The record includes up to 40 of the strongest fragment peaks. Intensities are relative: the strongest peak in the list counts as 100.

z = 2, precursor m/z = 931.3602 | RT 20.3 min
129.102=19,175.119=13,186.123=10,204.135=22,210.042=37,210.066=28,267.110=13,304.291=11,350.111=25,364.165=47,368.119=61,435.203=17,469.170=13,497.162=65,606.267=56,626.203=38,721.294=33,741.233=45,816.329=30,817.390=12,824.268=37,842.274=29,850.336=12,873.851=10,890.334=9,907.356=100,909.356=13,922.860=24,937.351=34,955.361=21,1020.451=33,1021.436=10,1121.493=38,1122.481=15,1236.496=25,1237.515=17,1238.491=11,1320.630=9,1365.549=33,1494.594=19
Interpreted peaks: 204.14: y2 +GK | 364.17: y3 +C[Carbamidomethyl] | 435.20: y4 +A | 606.27: y6 +GN | 721.29: y7 +D | 850.34: y8 +E | 907.36: y9 +G | 1020.45: y10 +I | 1121.49: y11 +T | 1236.50: y12 +D | 1365.55: y13 +E | 1494.59: y14 +E | 816.33: y15(2+) +H | 873.85: y16(2+) +D | 368.12: b3 +DDH | 497.16: b4 +E | 626.20: b5 +E | 741.23: b6 +D | 842.27: b7 +T | 955.36: b8 +I | 129.10: y1-H2O | 186.12: y2-H2O | 890.33: y9-NH3 | 350.11: b3-H2O | 824.27: b7-H2O | 937.35: b8-H2O | 469.17: a4 | 922.86: precursor-NH3(2+) | 267.11: int HE
Hits: {"DDHEEDTIGEDGNAC[Carbamidomethyl]GK": "99%"}
Elemental formula: C71H108N22O35S
Calculated monoisotopic mass: 1860.7068 Da
Backbone bonds with an ion: 14 of 16
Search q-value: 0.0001
Organism: Toxoplasma gondii
Precursor neutral mass: 1860.706 Da
Residues the ladder does not order: G12-N13, G16-K17

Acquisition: Species: Toxoplasma gondii GT1. Recorded for this sample: material: tachyzoites. Digestion was done with trypsin. Spectrometer: Q Exactive.